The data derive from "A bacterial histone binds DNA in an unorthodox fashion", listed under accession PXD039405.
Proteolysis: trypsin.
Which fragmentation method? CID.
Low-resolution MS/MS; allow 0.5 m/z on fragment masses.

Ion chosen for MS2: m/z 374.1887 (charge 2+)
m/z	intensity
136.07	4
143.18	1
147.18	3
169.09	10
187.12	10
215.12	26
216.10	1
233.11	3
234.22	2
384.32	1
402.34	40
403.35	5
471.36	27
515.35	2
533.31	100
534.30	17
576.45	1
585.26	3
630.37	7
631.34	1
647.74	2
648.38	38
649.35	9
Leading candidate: VDMPASK [99%]
Elemental formula: C31H54N8O11S
Calculated mass: 746.3633 Da
Precursor error: -0.6 ppm
Protein: Small ribosomal subunit protein uS8 (rpsH, Q6MJ26)
Measured neutral mass: 746.363 Da
Peak assignments:
533.31: y5
402.34: y4
648.38: y6
215.12: b2
534.30: y5 M+1
187.12: a2
649.35: y6 M+1
630.37: y6-H2O
403.35: y4 M+1
147.18: y1
515.35: y5-H2O
234.22: y2
384.32: y4-H2O